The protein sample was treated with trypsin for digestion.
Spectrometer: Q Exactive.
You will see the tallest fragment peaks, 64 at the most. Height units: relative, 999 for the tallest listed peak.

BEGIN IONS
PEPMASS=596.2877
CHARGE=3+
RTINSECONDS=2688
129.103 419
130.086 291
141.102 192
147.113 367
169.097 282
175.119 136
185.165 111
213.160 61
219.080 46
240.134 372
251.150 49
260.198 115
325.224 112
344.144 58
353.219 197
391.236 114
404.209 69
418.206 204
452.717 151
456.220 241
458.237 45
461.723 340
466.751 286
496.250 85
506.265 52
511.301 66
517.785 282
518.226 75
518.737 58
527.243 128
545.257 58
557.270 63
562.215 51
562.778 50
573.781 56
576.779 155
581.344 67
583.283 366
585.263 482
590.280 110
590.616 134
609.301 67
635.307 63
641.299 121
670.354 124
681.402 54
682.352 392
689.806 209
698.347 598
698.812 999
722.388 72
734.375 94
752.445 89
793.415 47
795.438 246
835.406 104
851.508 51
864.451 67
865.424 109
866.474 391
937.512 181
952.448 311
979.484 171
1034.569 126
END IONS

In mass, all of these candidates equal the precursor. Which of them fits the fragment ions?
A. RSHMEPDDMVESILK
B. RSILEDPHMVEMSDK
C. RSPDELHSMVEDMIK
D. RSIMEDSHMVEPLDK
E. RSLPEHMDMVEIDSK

RSPDELHSMVEDMIK, listed as C. Matching the b and y ions to the spectrum gives 3 for A, 1 for B, 19 for C, 1 for D and 1 for E.

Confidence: 0.99
Interpreted peaks:
147.113 y1
260.198 y2
391.236 y3
506.265 y4
635.307 y5
734.375 y6
865.424 y7
952.448 y8
545.257 y9++
456.220 b4
585.263 b5
698.347 b6
835.406 b7
418.206 b7++
461.723 b8++
527.243 b9++
576.779 b10++
641.299 b11++
698.812 b12++
129.103 y1-H2O
130.086 y1-NH3
452.717 b8-H2O++
689.806 b12-H2O++
557.270 a5
670.354 a6
590.280 precursor-H2O+++
590.616 precursor-NH3+++
219.080 internal-SM
251.150 internal-LH
344.144 internal-VED
Another precursor seems to contribute: GVPAALVSSSFR [z=2] - y1 175.119, y4 496.250, y5 583.283, y6 682.352, y7 795.438, y8 866.474, y9 937.512, y10 1034.569